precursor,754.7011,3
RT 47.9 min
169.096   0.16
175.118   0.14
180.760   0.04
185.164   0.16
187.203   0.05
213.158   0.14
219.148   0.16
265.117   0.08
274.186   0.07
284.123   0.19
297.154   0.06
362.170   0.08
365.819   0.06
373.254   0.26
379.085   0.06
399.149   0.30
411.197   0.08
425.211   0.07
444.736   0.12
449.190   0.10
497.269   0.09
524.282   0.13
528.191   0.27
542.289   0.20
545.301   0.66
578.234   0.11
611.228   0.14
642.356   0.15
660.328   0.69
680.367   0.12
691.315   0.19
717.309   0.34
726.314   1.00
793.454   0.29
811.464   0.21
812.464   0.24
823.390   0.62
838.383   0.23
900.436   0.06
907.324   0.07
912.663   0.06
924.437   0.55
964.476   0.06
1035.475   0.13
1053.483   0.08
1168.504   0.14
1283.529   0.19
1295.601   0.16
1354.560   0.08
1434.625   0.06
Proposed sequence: LGGSAGVLGVPADDETYDGDVVR [99%]
Formula: C96H152N26O37 | Monoisotopic mass: 2261.0812 Da | Intensity explained: 71% | Cleavages seen: 13 of 22 | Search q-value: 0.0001 | From protein: LGFP repeat protein (MSMEG_2739, A0QVY4) | Taxon: Mycolicibacterium smegmatis | Measured neutral mass: 2261.081 Da | Stretches of unproven order: L1-V7, L8-V10, G19-D20
Ion assignments: int(PA) = 169.096, y1 = 175.118, int(TY) = 265.117, y2 = 274.186, int(PAD) = 284.123, b4-H2O = 297.154, y3 = 373.254, int(PADD) = 399.149, b6-H2O = 425.211, b7-H2O = 524.282, int(PADDE) = 528.191, b7 = 542.289, y5 = 545.301, y6 = 660.328, y13-H2O++ = 717.309, y13++ = 726.314, b10-H2O = 793.454, b10 = 811.464, y7 = 823.390, y8 = 924.437, y9-H2O = 1035.475, y9 = 1053.483, y10 = 1168.504, y11 = 1283.529, y12 = 1354.560
Probably mixed in: LVAGDTLFLEGC(cam)GR, 2+, precursor 754.38. Ions: b2 = 213.158, y4 = 449.190, y5 = 578.234, y6 = 691.315, y7 = 838.383, y12 = 1295.601

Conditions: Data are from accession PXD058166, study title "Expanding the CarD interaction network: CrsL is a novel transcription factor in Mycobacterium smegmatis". Organism of origin: Mycolicibacterium smegmatis. Recorded for this sample: material: cells; genotype: ApeB-FLAG; treatment: anhydrotetracycline induction; dose: 10 ng/mL anhydrotetracycline; time: stationary phase (24 h); medium: Middlebrook 7H9 with 0.2% glycerol and 0.05% Tween 80; extract: anti-FLAG immunoprecipitation eluate. Proteolysis: trypsin. Which instrument and fragmentation? Orbitrap Fusion Lumos and HCD.